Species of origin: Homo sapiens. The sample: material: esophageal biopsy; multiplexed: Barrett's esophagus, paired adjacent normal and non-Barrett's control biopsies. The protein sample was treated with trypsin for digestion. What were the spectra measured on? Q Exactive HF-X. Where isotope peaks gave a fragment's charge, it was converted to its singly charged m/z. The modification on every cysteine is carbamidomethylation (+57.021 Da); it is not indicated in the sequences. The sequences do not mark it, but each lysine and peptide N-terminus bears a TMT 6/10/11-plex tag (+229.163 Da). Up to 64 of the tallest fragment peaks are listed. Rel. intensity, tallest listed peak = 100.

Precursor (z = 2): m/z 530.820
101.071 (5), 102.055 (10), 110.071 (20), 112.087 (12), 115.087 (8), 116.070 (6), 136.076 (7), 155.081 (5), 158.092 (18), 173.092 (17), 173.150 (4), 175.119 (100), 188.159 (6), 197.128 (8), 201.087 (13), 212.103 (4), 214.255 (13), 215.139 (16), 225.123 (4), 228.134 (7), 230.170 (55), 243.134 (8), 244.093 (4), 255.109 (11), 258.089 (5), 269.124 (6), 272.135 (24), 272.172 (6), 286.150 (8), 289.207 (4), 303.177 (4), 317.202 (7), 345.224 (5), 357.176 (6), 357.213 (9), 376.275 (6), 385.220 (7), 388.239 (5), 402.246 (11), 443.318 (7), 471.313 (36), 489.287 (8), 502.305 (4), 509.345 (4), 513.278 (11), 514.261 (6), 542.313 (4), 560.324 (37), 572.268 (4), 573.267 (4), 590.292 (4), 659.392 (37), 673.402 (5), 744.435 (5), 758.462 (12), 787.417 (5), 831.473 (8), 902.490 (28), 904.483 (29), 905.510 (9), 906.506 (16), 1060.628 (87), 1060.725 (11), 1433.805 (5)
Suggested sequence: SATAVVQR
Confidence: secure, 99%
Modified residues: only the fixed ones
Elemental formula: C42[13C]4H82N13[15N]O14
Calculated monoisotopic mass: 1059.6239 Da
Cleavages seen: 7 of 7
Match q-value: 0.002
From protein: Meiosis regulator and mRNA stability factor 1 (MARF1, Q9Y4F3)
Residues: 369-376
Taxon: Homo sapiens
Measured neutral mass: 1059.625 Da
Fragment matches: 101.071 [Imm-Q] | 112.087 [Imm-R-NH3] | 158.092 [y1-NH3] | 175.119 [y1] | 230.170 [tag ion] | 286.150 [y2-NH3] | 289.207 [a1] | 303.177 [y2] | 317.202 [b1] | 385.220 [y3-NH3] | 388.239 [b2] | 402.246 [y3] | 489.287 [b3] | 542.313 [b4-H2O] | 560.324 [b4] | 659.392 [b5] | 673.402 [y6] | 744.435 [y7] | 758.462 [b6] | 1060.628 [precursor]